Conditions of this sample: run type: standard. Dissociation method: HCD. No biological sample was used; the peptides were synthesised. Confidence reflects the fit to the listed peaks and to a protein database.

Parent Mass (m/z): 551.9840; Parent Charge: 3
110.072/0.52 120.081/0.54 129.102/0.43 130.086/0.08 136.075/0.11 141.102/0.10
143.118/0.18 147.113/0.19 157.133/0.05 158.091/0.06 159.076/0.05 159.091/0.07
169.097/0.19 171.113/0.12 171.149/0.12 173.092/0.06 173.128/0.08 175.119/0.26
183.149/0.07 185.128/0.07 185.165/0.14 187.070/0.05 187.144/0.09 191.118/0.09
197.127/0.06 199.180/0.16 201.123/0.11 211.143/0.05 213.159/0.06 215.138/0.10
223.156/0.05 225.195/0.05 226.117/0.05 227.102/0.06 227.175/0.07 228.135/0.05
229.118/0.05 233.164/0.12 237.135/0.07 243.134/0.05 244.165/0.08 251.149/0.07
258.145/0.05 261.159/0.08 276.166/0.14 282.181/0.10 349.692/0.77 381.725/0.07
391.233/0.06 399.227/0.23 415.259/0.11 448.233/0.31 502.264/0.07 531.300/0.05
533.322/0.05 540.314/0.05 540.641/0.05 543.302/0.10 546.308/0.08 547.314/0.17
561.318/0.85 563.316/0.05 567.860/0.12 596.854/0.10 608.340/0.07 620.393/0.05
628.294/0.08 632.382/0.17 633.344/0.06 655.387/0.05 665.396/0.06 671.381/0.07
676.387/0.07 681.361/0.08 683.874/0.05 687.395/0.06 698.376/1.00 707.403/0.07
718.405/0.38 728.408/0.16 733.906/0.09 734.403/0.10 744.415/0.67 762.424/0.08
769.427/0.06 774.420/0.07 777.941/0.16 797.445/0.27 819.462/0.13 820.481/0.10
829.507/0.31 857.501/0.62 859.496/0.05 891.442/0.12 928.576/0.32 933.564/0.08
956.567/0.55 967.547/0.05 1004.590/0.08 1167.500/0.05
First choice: VVGRGAFGIVHLC[Carbamidomethyl]LR (0.99)
Modifications: carbamidomethylation on C13 | Formula: C74H124N24O17S | Theoretical neutral mass: 1652.9297 Da | Precursor mass error: +0.3 ppm | Precursor neutral mass: 1652.930 Da
Fragment annotation:
y1: 175.119
y3: 448.233
y4: 561.318
y5: 698.376
y5(2+): 349.692
y6: 797.445
y6(2+): 399.227
y8: 967.547
y13(2+): 728.408
y14(2+): 777.941
b7: 687.395
b8: 744.415
b9: 857.501
b10: 956.567
b11(2+): 547.314
b13(2+): 683.874
y1-17: 158.091
y14-17(2+): 769.427
a2: 171.149
a9: 829.507
a10: 928.576
precursor-17(3+): 546.308
int(GI-28): 143.118
int(GI): 171.113
int(IV-28): 185.165
int(IV): 213.159
int(HL-28): 223.156
int(VH): 237.135
int(HL): 251.149
imm H: 110.072
imm F: 120.081